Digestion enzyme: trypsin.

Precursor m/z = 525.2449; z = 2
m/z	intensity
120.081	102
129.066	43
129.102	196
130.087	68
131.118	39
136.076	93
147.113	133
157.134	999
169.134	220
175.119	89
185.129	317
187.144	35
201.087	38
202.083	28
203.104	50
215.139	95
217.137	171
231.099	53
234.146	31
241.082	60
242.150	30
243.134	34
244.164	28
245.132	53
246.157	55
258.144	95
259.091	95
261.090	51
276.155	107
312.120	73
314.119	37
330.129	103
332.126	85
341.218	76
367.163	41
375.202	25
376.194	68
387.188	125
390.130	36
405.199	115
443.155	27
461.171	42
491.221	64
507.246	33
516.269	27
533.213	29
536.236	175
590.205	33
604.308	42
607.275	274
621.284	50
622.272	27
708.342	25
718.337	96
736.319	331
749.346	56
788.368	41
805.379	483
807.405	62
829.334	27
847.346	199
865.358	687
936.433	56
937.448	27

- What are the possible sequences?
  ALEEAMEQ[+0.9840]K
Match probability: 99%

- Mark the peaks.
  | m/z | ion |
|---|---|
| 147.11 | y_1 |
| 276.16 | y_2 |
| 405.20 | y_3 |
| 536.24 | y_4 |
| 607.28 | y_5 |
| 736.32 | y_6 |
| 865.36 | y_7 |
| 185.13 | b_2 |
| 129.10 | y_1-H2O |
| 130.09 | y_1-NH3 |
| 258.14 | y_2-H2O |
| 387.19 | y_3-H2O |
| 847.35 | y_7-H2O |
| 157.13 | a_2 |
| 201.09 | int. EA |
| 215.14 | int. LE-CO |
| 231.10 | int. EE-CO |
| 241.08 | int. EE-H2O |
| 243.13 | int. LE |
| 259.09 | int. EE |
| 261.09 | int. ME |
| 312.12 | int. EEA-H2O |
| 314.12 | int. EAM-H2O |
| 330.13 | int. EEA |
| 332.13 | int. EAM |
| 390.13 | int. MEQ[+0.9840] |
| 461.17 | int. EEAM |